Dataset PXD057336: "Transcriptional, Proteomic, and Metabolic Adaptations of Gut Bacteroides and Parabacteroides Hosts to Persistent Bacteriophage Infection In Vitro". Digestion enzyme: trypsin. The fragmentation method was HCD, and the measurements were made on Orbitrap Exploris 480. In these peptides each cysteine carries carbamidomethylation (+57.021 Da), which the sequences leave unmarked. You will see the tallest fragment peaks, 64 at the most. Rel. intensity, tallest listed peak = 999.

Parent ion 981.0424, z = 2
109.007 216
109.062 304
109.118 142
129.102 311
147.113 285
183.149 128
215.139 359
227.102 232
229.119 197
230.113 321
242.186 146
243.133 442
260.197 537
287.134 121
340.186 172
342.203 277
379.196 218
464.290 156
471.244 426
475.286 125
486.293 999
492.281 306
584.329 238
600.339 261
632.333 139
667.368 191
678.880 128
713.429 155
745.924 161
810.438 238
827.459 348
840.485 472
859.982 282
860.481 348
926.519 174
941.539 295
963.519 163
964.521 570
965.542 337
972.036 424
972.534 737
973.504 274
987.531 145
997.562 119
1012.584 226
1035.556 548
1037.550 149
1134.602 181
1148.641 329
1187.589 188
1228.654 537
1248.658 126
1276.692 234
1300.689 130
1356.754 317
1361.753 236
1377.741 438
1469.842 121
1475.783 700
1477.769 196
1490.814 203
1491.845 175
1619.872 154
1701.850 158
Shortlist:
- EIVELTQLAHNLNPELK, probability 95%
Formula: C87H145N23O28
Monoisotopic mass: 1960.0629 Da
Share of listed intensity explained: 66%
Cleavages seen: 14 of 16
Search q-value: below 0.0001
Neutral mass: 1960.070 Da
Order not fixed by the main ion series: E1-I2, P14-E15
Assigned peaks: 129.102: y1-H2O, 147.113: y1, 215.139: a2, 227.102: internal PE, 229.119: internal VE, 230.113: internal TQ, 242.186: y2-H2O, 243.133: b2, 260.197: y2, 340.186: internal PEL, 342.203: b3, 471.244: b4, 486.293: y4, 584.329: b5, 600.339: y5, 667.368: b6-H2O, 745.924: y13++, 810.438: y14++, 827.459: y7, 859.982: y15++, 860.481: y15++ iso1, 926.519: b8, 964.521: y8, 972.036: p-H2O++, 972.534: p-NH3++, 997.562: b9, 1035.556: y9, 1134.602: b10, 1148.641: y10, 1248.658: b11, 1276.692: y11, 1361.753: b12, 1377.741: y12, 1475.783: b13, 1490.814: y13, 1619.872: y14